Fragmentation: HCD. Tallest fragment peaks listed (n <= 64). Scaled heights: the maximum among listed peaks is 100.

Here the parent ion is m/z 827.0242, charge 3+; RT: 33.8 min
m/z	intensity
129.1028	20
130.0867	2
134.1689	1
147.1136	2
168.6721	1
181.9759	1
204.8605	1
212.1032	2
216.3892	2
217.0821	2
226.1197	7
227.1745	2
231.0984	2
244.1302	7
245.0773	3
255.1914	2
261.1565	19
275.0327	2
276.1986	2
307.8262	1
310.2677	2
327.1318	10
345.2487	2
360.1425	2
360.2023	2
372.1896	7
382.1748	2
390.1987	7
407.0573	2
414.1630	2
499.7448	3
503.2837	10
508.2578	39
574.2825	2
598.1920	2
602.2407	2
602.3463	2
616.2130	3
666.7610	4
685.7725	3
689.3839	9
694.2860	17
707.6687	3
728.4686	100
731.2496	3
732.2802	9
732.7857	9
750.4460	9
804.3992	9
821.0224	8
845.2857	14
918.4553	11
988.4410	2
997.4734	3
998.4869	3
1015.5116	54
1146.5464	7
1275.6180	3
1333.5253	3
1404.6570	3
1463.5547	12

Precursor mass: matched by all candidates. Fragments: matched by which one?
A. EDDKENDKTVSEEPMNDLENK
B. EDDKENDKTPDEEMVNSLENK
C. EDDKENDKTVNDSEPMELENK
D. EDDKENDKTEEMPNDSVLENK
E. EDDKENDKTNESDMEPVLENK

D, sequence EDDKENDKTEEMPNDSVLENK.

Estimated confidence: 90%
Interpreted peaks:
147.1136  y1+
261.1565  y2+
390.1987  y3+
503.2837  y4+
602.3463  y5+
689.3839  y6+
918.4553  y8+
1015.5116  y9+
508.2578  y9++
1146.5464  y10+
245.0773  b2+
129.1028  y1-H2O+
130.0867  y1-NH3+
244.1302  y2-NH3+
372.1896  y3-H2O+
998.4869  y9-NH3+
499.7448  y9-NH3++
217.0821  a2+
821.0224  parent-H2O+++
212.1032  int(PN)
231.0984  int(TE)
327.1318  int(PND)
360.1425  int(TEE)
414.1630  int(PNDS)